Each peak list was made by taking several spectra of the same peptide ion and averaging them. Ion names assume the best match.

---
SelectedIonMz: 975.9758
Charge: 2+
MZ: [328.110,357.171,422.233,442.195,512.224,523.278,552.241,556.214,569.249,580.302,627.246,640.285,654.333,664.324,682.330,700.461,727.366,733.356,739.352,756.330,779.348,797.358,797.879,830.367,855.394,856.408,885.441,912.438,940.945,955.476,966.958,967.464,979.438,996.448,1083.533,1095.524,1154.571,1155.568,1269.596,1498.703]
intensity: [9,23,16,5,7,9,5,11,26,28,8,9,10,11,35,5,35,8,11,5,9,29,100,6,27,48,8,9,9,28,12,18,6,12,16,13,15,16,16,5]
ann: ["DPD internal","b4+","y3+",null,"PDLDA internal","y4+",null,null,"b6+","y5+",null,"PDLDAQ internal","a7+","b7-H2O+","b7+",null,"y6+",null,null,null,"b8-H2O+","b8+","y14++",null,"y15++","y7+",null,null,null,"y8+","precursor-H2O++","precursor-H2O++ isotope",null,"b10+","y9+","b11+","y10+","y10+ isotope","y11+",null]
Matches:
#1 AGIDPDLDAQVEFGTFQK (prob. 0.99)
Modifications: none
Monoisotopic mass: 1949.9371 Da
Bonds covered: 12 of 17
Species: Zea mays
Residues whose order the peaks leave open: A1-I3, P5-D6, F16-K18

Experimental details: The sample is from Zea mays. Fragment ions were generated by CID.